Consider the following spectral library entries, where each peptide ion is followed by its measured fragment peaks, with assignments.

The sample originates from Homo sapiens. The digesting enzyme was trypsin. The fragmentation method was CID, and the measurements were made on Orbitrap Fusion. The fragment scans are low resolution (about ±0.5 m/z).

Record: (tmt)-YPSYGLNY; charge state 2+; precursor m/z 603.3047
228.1/64
262.1/96
278.1/54 y2-H2O
279.1/114 y2-NH3
285.1/70
296.1/414 y2
343.3/53
376.3/134
392.1/80
393.3/265 b1
399.4/68
455.8/684
466.3/130 y4
489.3/59
490.5/121 b2
504.4/234
512.9/494
514.0/74
577.3/204 b3
580.9/56
584.3/97
585.4/351
586.4/176
594.6/999 parent-H2O++
595.4/299
629.3/129 y5
630.4/70 y5 isotope
633.4/60
740.4/315 b4
741.4/101 b4 isotope
796.4/112 y7-NH3
797.4/370 b5
798.4/247 b5 isotope
813.4/93 y7
814.5/81
910.5/699 b6
911.5/309 b6 isotope
1024.6/184 b7
1025.5/315
1026.6/172
ID confidence: 99%

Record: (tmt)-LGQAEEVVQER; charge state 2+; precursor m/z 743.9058
230.1/383
315.2/241 a1
343.3/462 b1
400.2/268 b2
528.3/455 b3
599.4/344 b4
630.4/669 y5
664.8/394
665.5/216
700.4/261 a5
710.9/303
711.5/293 b5-NH3
716.5/425
721.7/349
722.5/317
725.5/274
726.5/309
728.4/595 b5
729.4/237 b5 isotope
734.2/499
735.2/774 parent-H2O++
735.9/253
759.4/390 y6
857.4/999 b6
858.4/375 b6 isotope
888.5/243 y7
956.5/693 b7
957.6/374 b7 isotope
959.5/395 y8
1055.6/540 b8
1056.7/262 b8 isotope
1144.5/928 y10
1145.6/447 y10 isotope
1312.7/348 b10
1313.7/232 b10 isotope
1328.7/216
1329.7/476
1330.7/445
1331.7/434
1332.6/339
ID confidence: 99%